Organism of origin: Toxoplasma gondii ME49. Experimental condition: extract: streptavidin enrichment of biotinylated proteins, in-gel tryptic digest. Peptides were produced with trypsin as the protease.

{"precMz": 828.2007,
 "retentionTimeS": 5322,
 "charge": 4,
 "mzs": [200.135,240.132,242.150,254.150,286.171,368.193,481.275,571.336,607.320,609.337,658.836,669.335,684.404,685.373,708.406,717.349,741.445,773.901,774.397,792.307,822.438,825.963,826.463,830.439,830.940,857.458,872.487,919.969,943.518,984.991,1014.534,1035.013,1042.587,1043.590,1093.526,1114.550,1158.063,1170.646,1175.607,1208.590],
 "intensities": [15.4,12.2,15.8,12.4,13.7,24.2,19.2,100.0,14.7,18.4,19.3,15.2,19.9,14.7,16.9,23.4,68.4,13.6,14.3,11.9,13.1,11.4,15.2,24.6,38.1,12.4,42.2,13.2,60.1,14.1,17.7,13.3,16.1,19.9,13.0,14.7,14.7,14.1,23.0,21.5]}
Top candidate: LQVEHPVSEGVTGVNLPAAQLQVAMGIPLWR, 90%
Formula: C149H241N41O42S | Calculated mass: 3308.7704 Da | Cleavages seen: 11 of 30 | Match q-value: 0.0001 | Species: Toxoplasma gondii | Measured neutral mass: 3308.774 Da | Order taken from the database: L1-Q2, V3-H5, P6-V11, T12-N15, P17-L21, G26-I27, P28-R31
Peak assignments:
571.34 → y4
286.17 → y4++
741.45 → y6
872.49 → y7
943.52 → y8
1042.59 → y9
1170.65 → y10
825.96 → y15++
242.15 → b2
607.32 → b5
1175.61 → b11
773.90 → b15++
830.44 → b16++
368.19 → internal PAAQ
481.28 → internal PAAQL
609.34 → internal PAAQLQ
774.40 → b15++ isotope
826.46 → y15++ isotope
830.94 → b16++ isotope
1043.59 → y9 isotope